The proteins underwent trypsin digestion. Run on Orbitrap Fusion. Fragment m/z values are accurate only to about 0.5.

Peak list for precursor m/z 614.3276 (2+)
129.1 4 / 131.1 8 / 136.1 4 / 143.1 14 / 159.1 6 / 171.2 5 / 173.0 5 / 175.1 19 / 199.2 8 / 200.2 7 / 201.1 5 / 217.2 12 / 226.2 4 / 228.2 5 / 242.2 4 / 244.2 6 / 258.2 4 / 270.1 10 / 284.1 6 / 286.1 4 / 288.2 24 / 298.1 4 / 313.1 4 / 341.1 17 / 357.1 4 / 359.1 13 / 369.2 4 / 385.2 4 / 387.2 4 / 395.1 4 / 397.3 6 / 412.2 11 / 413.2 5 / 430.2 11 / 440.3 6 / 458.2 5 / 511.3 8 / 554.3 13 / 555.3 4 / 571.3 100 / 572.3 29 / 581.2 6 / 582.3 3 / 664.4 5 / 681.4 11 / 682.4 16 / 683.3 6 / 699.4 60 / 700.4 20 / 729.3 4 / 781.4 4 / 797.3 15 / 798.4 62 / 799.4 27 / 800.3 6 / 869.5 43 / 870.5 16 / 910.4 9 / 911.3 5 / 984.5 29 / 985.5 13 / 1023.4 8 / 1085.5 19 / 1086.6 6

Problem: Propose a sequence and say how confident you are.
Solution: {"AATDAVQPWLR": 0.99}

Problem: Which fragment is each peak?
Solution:
| m/z | ion |
|---|---|
| 571.3 | y4+ |
| 798.4 | y6+ |
| 699.4 | y5+ |
| 869.5 | y7+ |
| 572.3 | y4+ M+1 |
| 984.5 | y8+ |
| 799.4 | y6+ M+1 |
| 288.2 | y2+ |
| 700.4 | y5+ M+1 |
| 1085.5 | y9+ |
| 175.1 | y1+ |
| 341.1 | b4-H2O+ |
| 682.4 | y5-NH3+ |
| 870.5 | y7+ M+1 |
| 143.1 | b2+ |
| 359.1 | b4+ |
| 554.3 | y4-NH3+ |
| 985.5 | y8+ M+1 |
| 430.2 | b5+ |
| 412.2 | b5-H2O+ |
| 681.4 | y5-H2O+ |
| 270.1 | y2-H2O+ |
| 511.3 | b6-H2O+ |
| 159.1 | imm(W) |
| 1086.6 | y9+ M+1 |
| 244.2 | b3+ |
| 683.3 | y5-NH3+ M+1 |
| 781.4 | y6-NH3+ |
| 226.2 | b3-H2O+ |
| 555.3 | y4-NH3+ M+1 |

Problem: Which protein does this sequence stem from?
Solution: Na-Ca exchanger/integrin-beta4 (Tery_3408, Q10Z15), residues 431 to 441.

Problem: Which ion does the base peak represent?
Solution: The annotation at m/z 571.3 is y4+, which stands for the last 4 residues (PWLR), charge 1+.

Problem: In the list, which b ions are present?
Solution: b2, b3, b4 and b5.